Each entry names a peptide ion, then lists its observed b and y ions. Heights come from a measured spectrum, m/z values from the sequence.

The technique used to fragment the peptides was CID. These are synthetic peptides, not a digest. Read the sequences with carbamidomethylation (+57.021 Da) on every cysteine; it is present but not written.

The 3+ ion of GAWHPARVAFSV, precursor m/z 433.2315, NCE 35
129.066 2.20 "b2"
205.118 4.28 "y2"
275.132 0.04 "b5++"
310.651 0.22 "b6++"
315.145 0.21 "b3"
352.187 1.48 "y3"
375.219 1.64 "y7++"
388.701 2.87 "b7++"
423.745 8.27 "y8++"
438.235 0.14 "b8++"
452.204 0.88 "b4"
473.754 5.35 "b9++"
492.275 1.15 "y9++"
522.292 0.62 "y5"
547.288 27.22 "b10++"
549.257 0.14 "b5"
585.314 43.07 "y10++"
590.804 100.00 "b11++"
620.294 0.20 "b6"
678.393 0.18 "y6"
749.430 0.24 "y7"
846.483 0.79 "y8"
946.501 0.04 "b9"

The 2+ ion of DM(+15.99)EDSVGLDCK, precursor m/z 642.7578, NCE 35
263.070 14.72 "b2"
296.642 0.06 "y5++"
307.143 28.34 "y2"
346.176 0.24 "y6++"
389.692 0.15 "y7++"
392.112 12.61 "b3"
422.170 56.84 "y3"
447.205 0.18 "y8++"
507.139 18.07 "b4"
511.727 0.61 "y9++"
535.254 12.67 "y4"
585.244 7.76 "y10++"
592.276 100.00 "y5"
594.171 14.45 "b5"
691.344 20.40 "y6"
693.240 25.27 "b6"
750.261 6.42 "b7"
778.376 26.88 "y7"
863.345 32.35 "b8"
893.403 28.78 "y8"
978.372 17.69 "b9"
1022.446 50.39 "y9"
1138.403 4.13 "b10"
1169.481 0.02 "y10"

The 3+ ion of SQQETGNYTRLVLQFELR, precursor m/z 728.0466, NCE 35
209.126 0.02 "y3++"
216.098 2.78 "b2"
282.661 0.07 "y4++"
288.203 1.93 "y2"
344.156 1.72 "b3"
346.690 0.34 "y5++"
403.232 1.25 "y6++"
417.246 2.61 "y3"
452.766 0.21 "y7++"
473.199 2.69 "b4"
509.308 0.19 "y8++"
564.314 7.08 "y4"
574.247 4.72 "b5"
583.265 3.64 "b10++"
587.359 2.62 "y9++"
631.268 5.74 "b6"
637.883 5.19 "y10++"
639.807 11.29 "b11++"
689.341 23.05 "b12++"
692.373 13.29 "y5"
719.414 5.65 "y11++"
745.884 3.66 "b13++"
776.436 3.42 "y12++"
804.946 8.51 "y13++"
805.457 48.05 "y6"
809.913 6.01 "b14++"
855.470 28.22 "y14++"
883.447 3.37 "b15++"
904.525 3.57 "y7"
908.374 0.79 "b8"
919.992 37.18 "y15++"
947.968 1.47 "b16++"
984.021 100.00 "y16++"
1004.510 2.21 "b17++"
1009.422 0.48 "b9"
1017.609 1.73 "y8"
1165.523 0.28 "b10"
1173.710 0.02 "y9"
1274.758 0.03 "y10"
1278.607 0.41 "b11"
1377.676 0.73 "b12"
1490.760 0.23 "b13"
1551.864 0.03 "y12"
1618.818 0.02 "b14"

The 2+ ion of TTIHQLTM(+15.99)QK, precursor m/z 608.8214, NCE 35
203.103 5.06 "b2"
275.171 11.67 "y2"
291.156 4.08 "b5++"
316.187 1.55 "b3"
398.222 5.74 "b7++"
422.207 31.42 "y3"
451.232 100.00 "y7++"
453.246 31.15 "b4"
471.739 2.39 "b8++"
507.774 72.66 "y8++"
523.254 70.56 "y4"
535.769 19.31 "b9++"
558.298 33.40 "y9++"
581.304 55.57 "b5"
636.339 49.61 "y5"
694.388 19.93 "b6"
764.397 71.68 "y6"
795.436 15.00 "b7"
901.456 58.30 "y7"
942.471 24.54 "b8"
1014.540 15.12 "y8"
1070.530 34.96 "b9"

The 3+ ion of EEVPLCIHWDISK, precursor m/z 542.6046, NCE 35
234.145 0.05 "y2"
259.092 0.42 "b2"
347.229 0.14 "y3"
358.161 0.52 "b3"
393.201 0.36 "y6++"
449.743 1.67 "y7++"
455.214 0.07 "b4"
462.256 0.07 "y4"
489.739 0.07 "b8++"
529.758 2.56 "y8++"
568.298 0.08 "b5"
582.779 0.03 "b9++"
586.300 1.80 "y9++"
634.826 100.00 "y10++"
648.335 0.08 "y5"
684.361 3.96 "y11++"
728.328 1.53 "b6"
740.350 0.16 "b12++"
785.394 0.13 "y6"
841.412 0.10 "b7"
898.478 0.22 "y7"
1058.509 0.02 "y8"

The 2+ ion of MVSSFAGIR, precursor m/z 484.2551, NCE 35
175.119 3.27 "y1"
231.116 31.67 "b2"
282.169 1.57 "y5++"
288.203 7.10 "y2"
318.148 4.75 "b3"
325.685 0.46 "y6++"
345.224 11.03 "y3"
369.201 2.80 "y7++"
405.180 3.78 "b4"
416.262 11.40 "y4"
418.735 4.46 "y8++"
552.249 4.43 "b5"
563.330 8.76 "y5"
623.286 6.35 "b6"
650.362 8.63 "y6"
680.307 2.26 "b7"
737.394 100.00 "y7"
793.391 2.86 "b8"
836.462 7.46 "y8"

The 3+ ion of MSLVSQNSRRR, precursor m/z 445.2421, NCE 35
166.114 0.71 "y2++"
175.119 6.24 "y1"
219.080 7.79 "b2"
244.164 5.93 "y3++"
287.680 0.93 "y4++"
331.220 2.10 "y2"
332.164 7.70 "b3"
408.731 9.38 "y6++"
431.232 12.11 "b4"
452.247 26.98 "y7++"
487.321 2.63 "y3"
501.781 56.79 "y8++"
502.253 56.79 "b9++"
518.264 5.55 "b5"
558.323 88.09 "y9++"
574.353 6.14 "y4"
580.304 5.58 "b10++"
601.839 100.00 "y10++"
646.323 8.98 "b6"
688.396 1.02 "y5"
760.366 16.85 "b7"
816.455 0.14 "y6"
847.398 0.18 "b8"
1002.555 0.12 "y8"

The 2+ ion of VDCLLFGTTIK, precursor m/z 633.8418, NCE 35
215.103 2.65 "b2"
260.160 1.57 "y5++"
260.197 1.57 "y2"
361.245 8.20 "y3"
375.133 16.32 "b3"
390.237 0.68 "y7++"
462.292 14.53 "y4"
488.217 12.78 "b4"
519.314 55.71 "y5"
526.794 47.68 "y9++"
584.308 6.12 "y10++"
601.301 42.60 "b5"
666.382 100.00 "y6"
748.370 30.35 "b6"
779.466 65.43 "y7"
805.391 9.75 "b7"
892.550 25.66 "y8"
906.439 4.77 "b8"
1007.487 1.64 "b9"
1052.581 16.20 "y9"
1120.571 2.99 "b10"
1167.608 4.35 "y10"

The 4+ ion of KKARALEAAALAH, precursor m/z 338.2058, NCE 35
110.083 4.75 "b3+++"
114.061 0.01 "y2++"
129.102 1.65 "b2++"
156.077 14.27 "y1"
162.117 0.04 "b4+++"
164.621 0.04 "b3++"
170.603 4.34 "y3++"
206.121 18.57 "y4++"
223.490 0.21 "b6+++"
227.114 12.92 "y2"
241.640 7.12 "y5++"
242.671 1.68 "b4++"
257.197 0.18 "b2"
266.505 1.71 "b7+++"
277.158 1.40 "y6++"
278.190 0.41 "b5++"
290.184 7.23 "b8+++"
313.863 56.20 "b9+++"
328.234 2.06 "b3"
334.732 0.01 "b6++"
337.542 0.01 "b10+++"
340.198 0.95 "y3"
341.530 1.22 "y10+++"
375.236 3.77 "b11+++"
398.222 1.11 "y8++"
399.253 6.76 "b7++"
411.235 49.32 "y4"
433.740 0.48 "y9++"
434.772 100.00 "b8++"
470.290 64.84 "b9++"
482.272 3.10 "y5"
484.335 0.20 "b4"
505.809 14.86 "b10++"
511.791 0.07 "y10++"
547.309 0.69 "y11++"
553.309 0.28 "y6"
555.373 0.04 "b5"
562.351 0.34 "b11++"
597.870 0.04 "b12++"
682.352 0.04 "y7"

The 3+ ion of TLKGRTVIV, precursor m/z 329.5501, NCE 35
118.086 7.17 "y1"
172.121 0.05 "b3++"
215.139 1.66 "b2"
231.170 0.61 "y2"
278.682 0.24 "b5++"
294.197 0.16 "y5++"
322.708 0.39 "y6++"
329.206 0.06 "b6++"
330.239 0.06 "y3"
343.234 0.05 "b3"
378.740 6.92 "b7++"
400.255 0.05 "b4"
431.286 0.04 "y4"
435.282 100.00 "b8++"
556.357 0.03 "b5"
587.388 0.02 "y5"
644.409 0.24 "y6"
657.404 0.11 "b6"
756.473 0.02 "b7"